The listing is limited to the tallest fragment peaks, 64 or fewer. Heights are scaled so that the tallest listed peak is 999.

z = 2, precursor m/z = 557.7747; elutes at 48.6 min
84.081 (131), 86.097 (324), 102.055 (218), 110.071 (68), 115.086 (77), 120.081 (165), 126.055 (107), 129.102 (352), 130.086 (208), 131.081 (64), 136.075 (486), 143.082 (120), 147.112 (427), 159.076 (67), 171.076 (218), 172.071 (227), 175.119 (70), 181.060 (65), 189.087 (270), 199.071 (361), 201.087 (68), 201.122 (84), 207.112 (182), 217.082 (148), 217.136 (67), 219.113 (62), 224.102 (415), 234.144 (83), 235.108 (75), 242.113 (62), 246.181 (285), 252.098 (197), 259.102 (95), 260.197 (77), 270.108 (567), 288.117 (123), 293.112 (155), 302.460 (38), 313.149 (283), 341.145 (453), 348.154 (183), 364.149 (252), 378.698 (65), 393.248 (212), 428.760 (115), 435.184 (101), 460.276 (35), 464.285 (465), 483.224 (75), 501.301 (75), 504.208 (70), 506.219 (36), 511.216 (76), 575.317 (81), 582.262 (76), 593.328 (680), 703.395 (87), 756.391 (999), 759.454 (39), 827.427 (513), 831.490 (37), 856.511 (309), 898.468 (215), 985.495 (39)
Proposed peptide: ESAAYEAFVK (0.99)
Elemental formula: C51H75N11O17; Monoisotopic mass: 1113.5342 Da; Cleavages seen: 9 of 9; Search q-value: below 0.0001; Source protein: ethanolamine-phosphate cytidylyltransferase (100117898, A0A7M7G492); Location: 351-360; Order not fixed by the main ion series: none
Explained peaks:
- imm K-NH3, 84.081
- a1, 102.055
- internal-AA-CO, 115.086
- imm F, 120.081
- y1-H2O, 129.102
- y1-NH3, 130.086
- internal-SA-CO, 131.081
- imm Y, 136.075
- internal-AA, 143.082
- y1, 147.112
- internal-SA, 159.076
- a2, 189.087
- b2-H2O, 199.071
- internal-EA, 201.087
- internal-AY-CO, 207.112
- b2, 217.082
- internal-AF, 219.113
- internal-AY, 235.108
- y2, 246.181
- b3-H2O, 270.108
- b3, 288.117
- internal-YE, 293.112
- b4-H2O, 341.145
- internal-EAF, 348.154
- internal-AYE, 364.149
- y6(2+), 378.698
- y3, 393.248
- internal-AAYE, 435.184
- y4, 464.285
- b5-H2O, 504.208
- internal-YEAF, 511.216
- y5-H2O, 575.317
- y5, 593.328
- y6, 756.391
- y7, 827.427
- y8, 898.468
- y9, 985.495

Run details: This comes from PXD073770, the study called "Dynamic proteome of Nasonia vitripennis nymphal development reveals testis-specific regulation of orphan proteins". Source organism: Nasonia vitripennis. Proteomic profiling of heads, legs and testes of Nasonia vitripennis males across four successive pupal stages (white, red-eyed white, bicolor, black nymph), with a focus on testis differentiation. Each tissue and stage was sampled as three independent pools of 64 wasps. Digestion of the proteins employed trypsin. Mass spectrometer: Q Exactive HF.